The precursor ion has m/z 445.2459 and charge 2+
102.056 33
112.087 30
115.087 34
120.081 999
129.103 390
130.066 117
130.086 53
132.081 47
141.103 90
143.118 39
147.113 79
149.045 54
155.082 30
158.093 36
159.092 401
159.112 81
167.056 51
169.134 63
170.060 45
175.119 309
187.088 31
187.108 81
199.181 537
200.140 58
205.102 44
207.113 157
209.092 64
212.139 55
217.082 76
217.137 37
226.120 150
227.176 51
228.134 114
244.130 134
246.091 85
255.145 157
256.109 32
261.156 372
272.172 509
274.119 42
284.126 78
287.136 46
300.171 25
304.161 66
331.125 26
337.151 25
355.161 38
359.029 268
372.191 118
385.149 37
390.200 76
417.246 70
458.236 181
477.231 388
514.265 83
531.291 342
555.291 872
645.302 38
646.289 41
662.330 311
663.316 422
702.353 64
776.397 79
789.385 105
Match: ILWSENK
Probability: 99%
Modifications: none
Theoretical neutral mass: 888.4705 Da
Precursor mass error: +7.6 ppm
Backbone bonds with an ion: 6 of 6
Order taken from the database: none
Matched peaks:
102.06  imm E
129.10  y1-18
130.09  y1-17
147.11  y1
159.09  imm W
199.18  a2
227.18  b2
244.13  y2-17
261.16  y2
331.13  internal SEN
372.19  y3-18
390.20  y3
477.23  y4
645.30  y5-18
646.29  y5-17
663.32  y5
776.40  y6
Likely interfering peptide: GGLMNIER [z=2] - y1 175.12, b3 228.13, y2 304.16, y3 417.25, y4 531.29, y5 662.33

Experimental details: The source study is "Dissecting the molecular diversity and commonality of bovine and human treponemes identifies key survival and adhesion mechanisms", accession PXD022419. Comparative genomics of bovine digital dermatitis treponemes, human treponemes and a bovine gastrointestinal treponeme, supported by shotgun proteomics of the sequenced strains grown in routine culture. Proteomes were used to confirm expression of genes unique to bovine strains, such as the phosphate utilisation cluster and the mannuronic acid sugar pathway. Recorded for this sample: material: cell pellet. Digestion: trypsin. What were the spectra measured on? Q Exactive.